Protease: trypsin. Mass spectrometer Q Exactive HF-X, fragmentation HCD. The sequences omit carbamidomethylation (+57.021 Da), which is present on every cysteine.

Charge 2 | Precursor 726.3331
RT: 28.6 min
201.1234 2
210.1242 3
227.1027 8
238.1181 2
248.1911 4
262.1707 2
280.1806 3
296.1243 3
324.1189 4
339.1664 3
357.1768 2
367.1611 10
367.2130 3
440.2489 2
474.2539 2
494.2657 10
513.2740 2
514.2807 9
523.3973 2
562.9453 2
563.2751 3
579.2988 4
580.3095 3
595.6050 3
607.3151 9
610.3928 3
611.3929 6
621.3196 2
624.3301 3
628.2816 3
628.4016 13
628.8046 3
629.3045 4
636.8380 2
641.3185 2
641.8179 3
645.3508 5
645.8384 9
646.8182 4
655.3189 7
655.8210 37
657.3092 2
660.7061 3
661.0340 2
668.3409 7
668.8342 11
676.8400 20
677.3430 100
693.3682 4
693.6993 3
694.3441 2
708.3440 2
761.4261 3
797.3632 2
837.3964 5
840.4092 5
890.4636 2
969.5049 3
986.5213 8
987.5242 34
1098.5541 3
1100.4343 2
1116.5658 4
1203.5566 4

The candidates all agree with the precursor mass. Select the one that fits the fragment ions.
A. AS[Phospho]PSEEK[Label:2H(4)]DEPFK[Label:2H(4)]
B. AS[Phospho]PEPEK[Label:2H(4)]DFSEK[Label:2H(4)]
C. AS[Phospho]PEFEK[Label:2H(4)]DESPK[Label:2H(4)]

AS[Phospho]PEPEK[Label:2H(4)]DFSEK[Label:2H(4)], listed as B. b and y ions matched: 2 for A, 10 for B and 6 for C.

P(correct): 99%
Annotated peaks: 677.3430 [parent-H3PO4++] | 987.5242 [y8] | 494.2657 [y8++] | 367.1611 [b4-H3PO4] | 514.2807 [y4] | 607.3151 [y10++] | 227.1027 [internal-PE] | 840.4092 [b8-H3PO4] | 1116.5658 [y9] | 629.3045 [y5] | 1203.5566 [b11-H3PO4] | 641.8179 [y11-H3PO4++] | 969.5049 [y8-H2O] | 280.1806 [y2] | 761.4261 [y6] | 1098.5541 [y9-H2O] | 367.2130 [y3] | 262.1707 [y2-H2O] | 890.4636 [y7] | 621.3196 [internal-PEK[Label:2H(4)]DF] | 238.1181 [b3-H3PO4]